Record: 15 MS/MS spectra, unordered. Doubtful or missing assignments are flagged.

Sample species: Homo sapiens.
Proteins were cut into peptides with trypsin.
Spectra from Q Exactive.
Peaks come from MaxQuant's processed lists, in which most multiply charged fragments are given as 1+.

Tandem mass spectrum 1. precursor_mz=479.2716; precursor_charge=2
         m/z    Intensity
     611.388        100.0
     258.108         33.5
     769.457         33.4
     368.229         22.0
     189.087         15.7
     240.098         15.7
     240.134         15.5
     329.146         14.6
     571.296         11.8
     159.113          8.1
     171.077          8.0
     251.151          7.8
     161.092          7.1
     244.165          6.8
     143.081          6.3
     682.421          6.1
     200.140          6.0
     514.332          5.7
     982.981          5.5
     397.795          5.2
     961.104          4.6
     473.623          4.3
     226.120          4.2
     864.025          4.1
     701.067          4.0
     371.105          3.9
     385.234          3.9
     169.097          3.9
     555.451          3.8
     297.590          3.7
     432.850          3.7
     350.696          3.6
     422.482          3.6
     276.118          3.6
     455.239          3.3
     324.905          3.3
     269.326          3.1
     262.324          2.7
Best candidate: STSAPAAKPK [confident]
Modifications: none | Theoretical neutral mass: 956.5291 Da | Cleavage: one end was not made by the enzyme | Order taken from the database: S1-T2, A6-K8, P9-K10
Ions assigned: 611.388 = y6, 258.108 = b3-H2O, 769.457 = y8, 368.229 = int(PAAK), 189.087 = b2, 240.134 = int(APA), 329.146 = b4-H2O, 171.077 = b2-H2O, 161.092 = a2, 244.165 = y2, 143.081 = int(AA), 682.421 = y7, 200.140 = int(AK), 514.332 = y5, 385.234 = y8++, 169.097 = int(AP), 276.118 = b3

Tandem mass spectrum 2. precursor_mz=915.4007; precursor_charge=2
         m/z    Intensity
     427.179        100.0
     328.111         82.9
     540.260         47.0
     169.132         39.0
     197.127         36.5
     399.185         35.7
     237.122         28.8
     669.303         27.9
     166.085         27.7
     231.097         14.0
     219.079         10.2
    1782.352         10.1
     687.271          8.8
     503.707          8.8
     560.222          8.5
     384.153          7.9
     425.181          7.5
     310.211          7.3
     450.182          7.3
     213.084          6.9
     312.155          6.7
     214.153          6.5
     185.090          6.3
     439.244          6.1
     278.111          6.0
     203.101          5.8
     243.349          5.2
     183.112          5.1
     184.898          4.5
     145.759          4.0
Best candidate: DDPVIEGPMYVTEM[+15.9949]AF [likely] or DDPVIEGPM[+15.9949]YVTEMAF [unlikely]
Ions assigned for the leading candidate: 427.179 = b4, 328.111 = b3, 540.260 = b5, 169.132 = int(PV-CO), 197.127 = int(PV), 399.185 = a4, 237.122 = y2, 669.303 = b6, 166.085 = y1, 231.097 = int(TE), 219.079 = int(M[+15.9949]A), 384.153 = y3, 310.211 = int(PVI), 213.084 = int(DP), 312.155 = int(DPV), 185.090 = int(DP-CO), 203.101 = int(TE-CO)

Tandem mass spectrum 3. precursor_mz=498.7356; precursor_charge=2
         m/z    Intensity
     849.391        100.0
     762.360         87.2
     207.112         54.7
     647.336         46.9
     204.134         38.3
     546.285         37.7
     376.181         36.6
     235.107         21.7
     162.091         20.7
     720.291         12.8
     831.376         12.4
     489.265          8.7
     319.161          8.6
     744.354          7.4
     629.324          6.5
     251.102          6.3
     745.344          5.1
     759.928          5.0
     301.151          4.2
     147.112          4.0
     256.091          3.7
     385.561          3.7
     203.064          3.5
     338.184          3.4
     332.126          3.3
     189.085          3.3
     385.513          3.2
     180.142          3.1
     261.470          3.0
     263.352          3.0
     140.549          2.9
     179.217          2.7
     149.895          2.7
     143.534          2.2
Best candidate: FSDTGLGDGK [confident]
Modifications: none | Theoretical neutral mass: 995.4560 Da | Cleavage: one end was not made by the enzyme | Order taken from the database: none
Ions assigned: 849.391 = y9, 762.360 = y8, 207.112 = a2, 647.336 = y7, 204.134 = y2, 546.285 = y6, 376.181 = y4, 235.107 = b2, 831.376 = y9-H2O, 489.265 = y5, 319.161 = y3, 744.354 = y8-H2O, 629.324 = y7-H2O, 301.151 = y3-H2O, 147.112 = y1, 203.064 = int(SD), 332.126 = b3-H2O

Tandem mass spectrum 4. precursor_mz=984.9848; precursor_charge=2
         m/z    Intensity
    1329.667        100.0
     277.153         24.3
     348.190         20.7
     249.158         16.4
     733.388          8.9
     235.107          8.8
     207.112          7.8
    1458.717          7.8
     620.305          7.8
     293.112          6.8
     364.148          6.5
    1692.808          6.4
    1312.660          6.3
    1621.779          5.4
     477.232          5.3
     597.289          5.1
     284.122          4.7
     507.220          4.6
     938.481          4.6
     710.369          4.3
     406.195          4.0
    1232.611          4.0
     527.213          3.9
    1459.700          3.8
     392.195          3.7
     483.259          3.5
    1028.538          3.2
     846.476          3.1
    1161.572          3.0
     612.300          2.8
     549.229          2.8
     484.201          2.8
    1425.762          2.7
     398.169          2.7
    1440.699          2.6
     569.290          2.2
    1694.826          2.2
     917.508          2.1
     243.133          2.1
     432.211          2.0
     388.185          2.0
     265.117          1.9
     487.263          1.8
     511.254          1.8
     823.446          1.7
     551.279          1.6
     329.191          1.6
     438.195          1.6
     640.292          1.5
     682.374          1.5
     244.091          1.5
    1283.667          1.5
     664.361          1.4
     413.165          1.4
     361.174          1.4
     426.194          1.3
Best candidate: LYAYEPADT[+27.9949]ALLLDNMK [probable]
Modifications: formylation on T9 | Theoretical neutral mass: 1967.9550 Da | Order taken from the database: L1-Y2, D8-T9, N15-K17
Ions assigned: 1329.667 = y12, 277.153 = b2, 348.190 = b3, 249.158 = a2, 733.388 = y6, 235.107 = int(YA), 207.112 = int(YA-CO), 1458.717 = y13, 620.305 = y5, 293.112 = int(YE), 364.148 = int(AYE), 1692.808 = y15, 1621.779 = y14, 597.289 = int(PADT[+27.9949]AL), 284.122 = int(PAD), 507.220 = y4, 1232.611 = y11, 527.213 = int(YAYE), 392.195 = y3, 483.259 = a4, 1028.538 = y9-H2O, 846.476 = y7, 1161.572 = y10, 612.300 = a5, 484.201 = int(PADT[+27.9949]A), 398.169 = int(YAY), 1440.699 = y13-H2O, 917.508 = y8, 265.117 = int(YE-CO), 511.254 = b4, 640.292 = b5, 413.165 = int(EPAD)

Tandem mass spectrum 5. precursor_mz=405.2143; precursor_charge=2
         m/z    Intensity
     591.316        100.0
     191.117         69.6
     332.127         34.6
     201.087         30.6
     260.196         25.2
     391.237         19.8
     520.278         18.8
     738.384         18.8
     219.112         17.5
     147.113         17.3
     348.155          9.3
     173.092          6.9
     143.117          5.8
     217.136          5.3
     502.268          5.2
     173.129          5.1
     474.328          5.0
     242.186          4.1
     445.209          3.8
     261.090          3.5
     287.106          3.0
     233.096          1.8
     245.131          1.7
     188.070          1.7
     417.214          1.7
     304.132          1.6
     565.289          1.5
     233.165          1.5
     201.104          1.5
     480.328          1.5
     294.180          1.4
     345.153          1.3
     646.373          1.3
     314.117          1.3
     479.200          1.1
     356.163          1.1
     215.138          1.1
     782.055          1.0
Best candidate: AFAEMLK [confident]
Modifications: none | Theoretical neutral mass: 808.4153 Da | Cleavage: one end was not made by the enzyme | Order taken from the database: none
Ions assigned: 591.316 = y5, 191.117 = a2, 332.127 = int(AEM), 201.087 = int(AE), 260.196 = y2, 391.237 = y3, 520.278 = y4, 738.384 = y6, 219.112 = b2, 147.113 = y1, 348.155 = int(FAE), 173.092 = int(AE-CO), 217.136 = int(ML-CO), 502.268 = y4-H2O, 242.186 = y2-H2O, 445.209 = int(AEML), 261.090 = int(EM), 233.096 = int(EM-CO), 245.131 = int(ML), 201.104 = b2-H2O, 314.117 = int(AEM-H2O)

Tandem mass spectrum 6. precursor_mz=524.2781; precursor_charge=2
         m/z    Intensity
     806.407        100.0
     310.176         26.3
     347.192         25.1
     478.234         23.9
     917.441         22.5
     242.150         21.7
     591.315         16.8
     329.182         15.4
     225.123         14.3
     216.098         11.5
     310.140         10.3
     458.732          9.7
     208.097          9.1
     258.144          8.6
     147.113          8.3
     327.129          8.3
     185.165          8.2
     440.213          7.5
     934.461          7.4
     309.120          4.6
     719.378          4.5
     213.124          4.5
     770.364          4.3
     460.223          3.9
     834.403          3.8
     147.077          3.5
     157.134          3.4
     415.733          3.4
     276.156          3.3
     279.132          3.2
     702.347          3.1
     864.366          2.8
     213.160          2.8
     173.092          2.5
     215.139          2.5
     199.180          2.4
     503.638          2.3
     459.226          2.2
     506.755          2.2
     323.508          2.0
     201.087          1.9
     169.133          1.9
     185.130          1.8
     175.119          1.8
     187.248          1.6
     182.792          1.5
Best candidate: LQSQLMAEK [confident]
Modifications: none | Theoretical neutral mass: 1046.5430 Da | Cleavage: one end was not made by the enzyme | Order taken from the database: none
Ions assigned: 806.407 = y7, 347.192 = y3, 478.234 = y4, 917.441 = y8-NH3, 242.150 = b2, 591.315 = y5, 329.182 = b3, 225.123 = b2-NH3, 216.098 = int(QS), 458.732 = y8-H2O++, 258.144 = y2-H2O, 147.113 = y1, 440.213 = b4-NH3, 934.461 = y8, 719.378 = y6, 460.223 = y4-H2O, 276.156 = y2, 702.347 = y6-NH3, 173.092 = int(AE-CO), 459.226 = y8-NH3++, 201.087 = int(AE)

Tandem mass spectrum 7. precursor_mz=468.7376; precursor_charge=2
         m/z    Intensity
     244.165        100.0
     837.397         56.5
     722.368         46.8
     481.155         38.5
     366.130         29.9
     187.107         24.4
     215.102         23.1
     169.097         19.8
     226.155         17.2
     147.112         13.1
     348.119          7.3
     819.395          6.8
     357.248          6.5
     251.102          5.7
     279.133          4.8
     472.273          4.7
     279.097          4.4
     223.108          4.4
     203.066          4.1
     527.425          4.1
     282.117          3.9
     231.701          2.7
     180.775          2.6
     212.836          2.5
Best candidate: VDSYDIPK [confident]
Modifications: none | Theoretical neutral mass: 935.4600 Da | Cleavage: one end was not made by the enzyme | Order taken from the database: S3-Y4
Ions assigned: 244.165 = y2, 837.397 = y7, 722.368 = y6, 481.155 = int(DSYD), 366.130 = int(DSY), 187.107 = a2, 215.102 = b2, 226.155 = y2-H2O, 147.112 = y1, 348.119 = int(DSY-H2O), 357.248 = y3, 251.102 = int(SY), 472.273 = y4, 279.097 = int(YD), 223.108 = int(SY-CO), 203.066 = int(DS)

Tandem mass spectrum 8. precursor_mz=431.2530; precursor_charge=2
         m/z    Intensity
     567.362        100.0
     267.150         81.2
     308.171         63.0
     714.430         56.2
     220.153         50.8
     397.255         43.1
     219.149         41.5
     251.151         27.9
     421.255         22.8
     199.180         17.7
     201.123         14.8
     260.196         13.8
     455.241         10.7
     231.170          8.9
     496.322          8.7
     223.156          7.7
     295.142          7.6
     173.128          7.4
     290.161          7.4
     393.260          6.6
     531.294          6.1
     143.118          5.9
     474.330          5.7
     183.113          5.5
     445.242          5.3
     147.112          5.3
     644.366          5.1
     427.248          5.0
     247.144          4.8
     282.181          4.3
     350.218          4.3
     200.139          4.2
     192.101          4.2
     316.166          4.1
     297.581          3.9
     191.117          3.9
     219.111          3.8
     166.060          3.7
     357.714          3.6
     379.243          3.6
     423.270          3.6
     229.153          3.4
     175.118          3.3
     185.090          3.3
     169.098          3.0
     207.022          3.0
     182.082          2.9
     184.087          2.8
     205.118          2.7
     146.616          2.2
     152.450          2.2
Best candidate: FFAVHLK [confident]
Modifications: none | Theoretical neutral mass: 860.4909 Da | Cleavage: one end was not made by the enzyme | Order taken from the database: none
Ions assigned: 567.362 = y5, 267.150 = a2, 308.171 = int(AVH), 714.430 = y6, 397.255 = y3, 251.151 = int(HL), 421.255 = int(AVHL), 260.196 = y2, 455.241 = int(FAVH), 496.322 = y4, 223.156 = int(HL-CO), 295.142 = b2, 147.112 = y1, 350.218 = int(VHL), 191.117 = int(FA-CO), 219.111 = int(FA), 357.714 = y6++, 379.243 = y3-H2O

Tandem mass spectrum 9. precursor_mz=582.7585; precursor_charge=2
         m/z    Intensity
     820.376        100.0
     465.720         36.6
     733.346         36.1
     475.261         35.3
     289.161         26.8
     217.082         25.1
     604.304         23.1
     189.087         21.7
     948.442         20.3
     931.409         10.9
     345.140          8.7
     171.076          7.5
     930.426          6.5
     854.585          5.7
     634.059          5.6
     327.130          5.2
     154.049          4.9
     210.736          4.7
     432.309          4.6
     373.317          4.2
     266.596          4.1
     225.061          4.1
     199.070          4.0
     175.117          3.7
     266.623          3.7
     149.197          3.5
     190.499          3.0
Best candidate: SEQSEESVGGR [confident]
Modifications: none | Theoretical neutral mass: 1163.5055 Da | Cleavage: one end was not made by the enzyme | Order taken from the database: S1-E2, S7-V8
Ions assigned: 820.376 = y8, 465.720 = y9-H2O++, 733.346 = y7, 475.261 = y5, 289.161 = y3, 217.082 = b2, 604.304 = y6, 189.087 = a2, 948.442 = y9, 931.409 = y9-NH3, 345.140 = b3, 930.426 = y9-H2O, 327.130 = b3-H2O, 199.070 = b2-H2O, 175.117 = y1

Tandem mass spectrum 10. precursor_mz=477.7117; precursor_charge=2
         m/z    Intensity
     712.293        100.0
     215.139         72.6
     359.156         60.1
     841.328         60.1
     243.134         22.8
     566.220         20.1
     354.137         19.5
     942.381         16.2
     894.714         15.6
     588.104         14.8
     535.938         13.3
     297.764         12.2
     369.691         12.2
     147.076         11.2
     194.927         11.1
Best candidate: LESEHPDQ [confident]
Modifications: none | Theoretical neutral mass: 953.4090 Da | Cleavage: one end was not made by the enzyme | Order taken from the database: S3-H5, P6-D7
Ions assigned: 712.293 = y6, 215.139 = a2, 359.156 = y3, 841.328 = y7, 243.134 = b2, 147.076 = y1

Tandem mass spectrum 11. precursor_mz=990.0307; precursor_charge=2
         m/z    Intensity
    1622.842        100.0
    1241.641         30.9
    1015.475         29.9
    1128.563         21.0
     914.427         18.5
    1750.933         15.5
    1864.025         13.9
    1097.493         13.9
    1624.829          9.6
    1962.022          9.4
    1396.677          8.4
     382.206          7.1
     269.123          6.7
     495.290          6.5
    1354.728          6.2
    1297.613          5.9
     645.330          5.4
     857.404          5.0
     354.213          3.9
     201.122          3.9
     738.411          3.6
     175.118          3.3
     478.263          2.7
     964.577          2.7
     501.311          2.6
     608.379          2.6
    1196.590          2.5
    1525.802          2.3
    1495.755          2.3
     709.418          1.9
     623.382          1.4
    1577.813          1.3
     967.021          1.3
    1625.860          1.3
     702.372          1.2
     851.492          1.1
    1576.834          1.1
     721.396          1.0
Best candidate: DLKPGNILITGPDS[+27.9949]QGLGR [probable]
Modifications: formylation on S14 | Theoretical neutral mass: 1978.0484 Da | Order taken from the database: G5-N6, P12-D13, S14-Q15, G16-G18
Ions assigned: 1622.842 = y16, 1241.641 = y12, 1015.475 = y10, 1128.563 = y11, 914.427 = y9, 1750.933 = y17, 1864.025 = y18, 382.206 = int(PGNI), 269.123 = int(PGN), 495.290 = int(PGNIL), 1354.728 = y13, 645.330 = y6, 857.404 = y8, 201.122 = a2, 738.411 = b7, 175.118 = y1, 964.577 = b9, 1525.802 = y15, 1577.813 = b15, 851.492 = b8

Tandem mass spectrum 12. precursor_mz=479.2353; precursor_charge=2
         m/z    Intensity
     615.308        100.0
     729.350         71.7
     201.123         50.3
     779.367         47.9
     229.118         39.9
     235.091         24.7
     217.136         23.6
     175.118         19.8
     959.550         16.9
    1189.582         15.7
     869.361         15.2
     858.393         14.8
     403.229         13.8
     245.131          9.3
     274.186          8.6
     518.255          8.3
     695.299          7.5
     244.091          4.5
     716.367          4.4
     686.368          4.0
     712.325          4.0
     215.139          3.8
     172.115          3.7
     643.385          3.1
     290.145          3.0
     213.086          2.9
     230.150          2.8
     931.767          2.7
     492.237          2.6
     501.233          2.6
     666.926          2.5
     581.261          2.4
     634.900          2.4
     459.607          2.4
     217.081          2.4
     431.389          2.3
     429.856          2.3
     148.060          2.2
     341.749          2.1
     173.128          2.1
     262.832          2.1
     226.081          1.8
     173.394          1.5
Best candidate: VENPDLDR [confident]
Modifications: none | Theoretical neutral mass: 956.4563 Da | Cleavage: one end was not made by the enzyme | Order taken from the database: none
Ions assigned: 615.308 = y5, 729.350 = y6, 201.123 = a2, 229.118 = b2, 175.118 = y1, 858.393 = y7, 403.229 = y3, 518.255 = y4, 244.091 = int(EN), 712.325 = y6-NH3, 290.145 = y2, 213.086 = int(PD), 501.233 = y4-NH3, 226.081 = int(EN-H2O)

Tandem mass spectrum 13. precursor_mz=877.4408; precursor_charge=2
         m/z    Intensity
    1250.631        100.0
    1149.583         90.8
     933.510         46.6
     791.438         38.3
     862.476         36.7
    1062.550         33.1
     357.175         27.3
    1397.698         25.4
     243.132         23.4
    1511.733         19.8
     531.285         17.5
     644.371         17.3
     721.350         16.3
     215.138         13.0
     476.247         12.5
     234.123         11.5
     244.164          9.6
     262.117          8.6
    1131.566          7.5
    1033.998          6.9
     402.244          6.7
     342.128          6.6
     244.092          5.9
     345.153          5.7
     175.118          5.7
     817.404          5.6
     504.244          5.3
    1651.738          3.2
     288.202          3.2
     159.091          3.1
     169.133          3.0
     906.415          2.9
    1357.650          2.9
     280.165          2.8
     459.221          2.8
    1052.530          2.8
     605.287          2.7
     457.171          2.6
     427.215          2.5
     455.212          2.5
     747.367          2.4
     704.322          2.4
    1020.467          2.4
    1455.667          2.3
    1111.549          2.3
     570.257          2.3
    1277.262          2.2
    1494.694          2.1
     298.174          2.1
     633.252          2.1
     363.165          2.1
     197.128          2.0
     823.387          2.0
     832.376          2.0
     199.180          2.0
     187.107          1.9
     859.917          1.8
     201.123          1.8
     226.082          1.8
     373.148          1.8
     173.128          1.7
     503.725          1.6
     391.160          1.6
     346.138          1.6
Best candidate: LENFTSEAAFIENLR [confident]
Modifications: none | Theoretical neutral mass: 1752.8683 Da | Cleavage: one end was not made by the enzyme | Order taken from the database: L1-E2
Ions assigned: 1250.631 = y11, 1149.583 = y10, 933.510 = y8, 791.438 = y6, 862.476 = y7, 1062.550 = y9, 357.175 = b3, 1397.698 = y12, 243.132 = b2, 1511.733 = y13, 531.285 = y4, 644.371 = y5, 215.138 = a2, 476.247 = a4, 234.123 = int(NF-CO), 262.117 = int(NF), 1131.566 = y10-H2O, 402.244 = y3, 244.092 = int(EN), 345.153 = int(NFT-H2O), 175.118 = y1, 504.244 = b4, 288.202 = y2, 605.287 = b5, 747.367 = y13-H2O++, 363.165 = int(NFT), 226.082 = int(EN-H2O), 373.148 = int(ENF-H2O), 391.160 = int(ENF)

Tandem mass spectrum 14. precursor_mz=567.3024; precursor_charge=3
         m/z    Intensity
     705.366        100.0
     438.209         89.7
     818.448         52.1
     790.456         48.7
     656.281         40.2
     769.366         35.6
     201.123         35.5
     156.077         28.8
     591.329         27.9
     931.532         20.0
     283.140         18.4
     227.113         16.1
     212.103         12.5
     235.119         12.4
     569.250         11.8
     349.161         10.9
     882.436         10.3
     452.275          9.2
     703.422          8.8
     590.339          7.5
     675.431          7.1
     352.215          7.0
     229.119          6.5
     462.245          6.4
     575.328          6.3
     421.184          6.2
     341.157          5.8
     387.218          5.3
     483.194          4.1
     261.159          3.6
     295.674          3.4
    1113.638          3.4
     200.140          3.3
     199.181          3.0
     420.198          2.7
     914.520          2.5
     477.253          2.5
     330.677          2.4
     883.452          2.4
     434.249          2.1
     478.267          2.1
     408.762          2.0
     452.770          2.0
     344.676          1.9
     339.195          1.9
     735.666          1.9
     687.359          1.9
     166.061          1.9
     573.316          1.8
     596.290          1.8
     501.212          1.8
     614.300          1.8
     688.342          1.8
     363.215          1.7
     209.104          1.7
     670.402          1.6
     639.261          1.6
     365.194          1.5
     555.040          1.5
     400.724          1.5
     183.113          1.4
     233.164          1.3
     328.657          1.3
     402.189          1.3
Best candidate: DLKPHNILISMPNAH [confident]
Modifications: none | Theoretical neutral mass: 1698.8876 Da | Cleavage: one end was not made by the enzyme | Order taken from the database: D1-L2, K3-H5
Ions assigned: 705.366 = b6, 438.209 = y4, 818.448 = b7, 790.456 = a7, 656.281 = y6, 769.366 = y7, 201.123 = a2, 156.077 = y1, 591.329 = b5, 931.532 = b8, 283.140 = int(PNA), 227.113 = y2, 212.103 = int(PN), 235.119 = int(PH), 569.250 = y5, 349.161 = int(PHN), 229.119 = b2, 462.245 = int(PHNI), 575.328 = int(PHNIL), 421.184 = y4-NH3, 341.157 = y3, 1113.638 = b10-H2O, 420.198 = y4-H2O, 914.520 = b8-NH3, 477.253 = int(KPHN), 344.676 = b6-NH3++, 687.359 = b6-H2O, 573.316 = b5-H2O, 688.342 = b6-NH3, 363.215 = int(KPH), 209.104 = y2-H2O, 639.261 = y6-NH3, 365.194 = int(HNI), 400.724 = b7-H2O++

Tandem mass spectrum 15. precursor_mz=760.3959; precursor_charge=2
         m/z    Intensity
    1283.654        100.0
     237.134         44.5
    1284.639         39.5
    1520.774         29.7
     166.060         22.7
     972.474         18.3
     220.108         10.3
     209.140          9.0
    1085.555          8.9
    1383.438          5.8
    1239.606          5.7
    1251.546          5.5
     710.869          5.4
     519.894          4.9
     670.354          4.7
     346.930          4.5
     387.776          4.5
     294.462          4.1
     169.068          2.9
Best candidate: VHPTLGSGTAETRPP [probable]
Modifications: none | Theoretical neutral mass: 1518.7791 Da | Cleavage: one end was not made by the enzyme | Order taken from the database: P3-T4, G6-T9, A10-P15
Ions assigned: 1283.654 = y13, 237.134 = b2, 972.474 = y10, 209.140 = a2, 1085.555 = y11, 710.869 = y14++, 670.354 = y6